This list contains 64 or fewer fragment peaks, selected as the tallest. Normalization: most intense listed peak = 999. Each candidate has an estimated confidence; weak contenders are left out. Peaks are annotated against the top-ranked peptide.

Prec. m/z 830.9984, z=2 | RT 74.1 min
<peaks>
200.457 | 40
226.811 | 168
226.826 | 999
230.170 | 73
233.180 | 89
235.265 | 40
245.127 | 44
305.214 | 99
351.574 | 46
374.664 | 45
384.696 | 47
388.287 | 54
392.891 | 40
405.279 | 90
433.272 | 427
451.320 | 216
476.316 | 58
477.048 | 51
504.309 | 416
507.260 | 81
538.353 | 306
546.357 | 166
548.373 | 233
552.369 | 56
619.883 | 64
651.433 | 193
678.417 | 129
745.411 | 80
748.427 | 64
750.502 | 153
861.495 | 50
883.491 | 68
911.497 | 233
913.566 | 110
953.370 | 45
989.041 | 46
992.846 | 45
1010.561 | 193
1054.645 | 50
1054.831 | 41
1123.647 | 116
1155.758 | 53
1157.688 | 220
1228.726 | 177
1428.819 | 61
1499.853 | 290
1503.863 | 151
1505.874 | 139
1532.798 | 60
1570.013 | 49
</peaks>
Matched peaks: 451.32: y1 +K[TMTpro]; 538.35: y2 +S; 651.43: y3 +I; 750.50: y4 +V; 913.57: y5 +Y; 1157.69: y7 +PF; 1228.73: y8 +A; 433.27: b1 +[TMTpro]-Q; 504.31: b2 +A; 748.43: b4 +PF; 911.50: b5 +Y; 1010.56: b6 +V; 1123.65: b7 +I; 405.28: a1; 476.32: a2; 245.13: int(PF); 507.26: int(PFYV); 305.21: intact tag
Rank 1: [TMTpro]-QAPFYVISK[TMTpro] - very strong, 99%
PTMs: a TMTpro tag on the N-terminus and a TMTpro tag on K9
Elemental formula: C67[13C]14H127N13[15N]4O19
Calculated mass: 1659.9845 Da
Error: -1.4 ppm
Matched intensity: 47%
Cleavages seen: 7 of 8
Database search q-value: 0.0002
Protein: N-acetylmuramoyl-L-alanine amidase (amiC, Q6MJS0)
Stretches of unproven order: P3-F4

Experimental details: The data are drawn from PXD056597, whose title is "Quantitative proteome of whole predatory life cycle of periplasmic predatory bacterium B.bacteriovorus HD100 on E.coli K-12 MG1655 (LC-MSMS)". Origin (species): Bdellovibrio bacteriovorus HD100. Proteins were subjected to digestion with trypsin. Measured on Orbitrap Fusion Lumos.